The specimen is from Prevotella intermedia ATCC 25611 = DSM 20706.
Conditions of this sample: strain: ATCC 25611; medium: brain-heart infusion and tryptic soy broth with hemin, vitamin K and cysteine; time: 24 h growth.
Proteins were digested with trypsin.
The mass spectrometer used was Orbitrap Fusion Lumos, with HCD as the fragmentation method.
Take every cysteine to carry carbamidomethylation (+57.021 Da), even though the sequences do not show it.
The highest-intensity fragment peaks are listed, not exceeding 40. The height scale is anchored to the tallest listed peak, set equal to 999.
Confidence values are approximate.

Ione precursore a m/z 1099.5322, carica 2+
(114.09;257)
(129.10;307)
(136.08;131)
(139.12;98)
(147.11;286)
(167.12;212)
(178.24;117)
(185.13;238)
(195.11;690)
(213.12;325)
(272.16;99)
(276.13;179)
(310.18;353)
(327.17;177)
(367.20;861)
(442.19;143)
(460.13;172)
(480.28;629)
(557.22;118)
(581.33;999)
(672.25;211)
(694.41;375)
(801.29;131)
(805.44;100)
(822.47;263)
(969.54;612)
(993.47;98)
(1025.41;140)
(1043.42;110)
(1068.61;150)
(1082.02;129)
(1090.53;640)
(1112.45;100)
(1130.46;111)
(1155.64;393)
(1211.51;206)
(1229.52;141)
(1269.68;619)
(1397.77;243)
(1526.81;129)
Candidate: [+42.0106]-VANDDDEKNSVFQITLGYK
Posterior probability: 90%
Modified residues: acetylation on the N-terminus | Molecular formula: C96H148N24O35 | Precursor mass error: -1.8 ppm | Explained intensity: 95%
Matched peaks:
* 581.33 = y5
* 367.20 = y3
* 195.11 = b2-H2O
* 1090.53 = prec-H2O²⁺
* 480.28 = y4
* 1269.68 = y11
* 969.54 = y8
* 1155.64 = y10
* 694.41 = y6
* 310.18 = y2
* 213.12 = b2
* 129.10 = y1-H2O
* 147.11 = y1
* 822.47 = y7
* 114.09 = a1
* 1397.77 = y12
* 185.13 = a2
* 672.25 = b6
* 1211.51 = b11-H2O
* 276.13 = FQ internal
* 327.17 = b3
* 460.13 = NDDD internal
* 1068.61 = y9
* 442.19 = b4
* 1229.52 = b11
* 1025.41 = b9-H2O
* 801.29 = b7
* 136.08 = imm(Y)
* 1526.81 = y13
* 557.22 = b5
* 1130.46 = b10
* 1043.42 = b9
* 1112.45 = b10-H2O
* 805.44 = y7-NH3
* 272.16 = TLG internal
* 993.47 = y17²⁺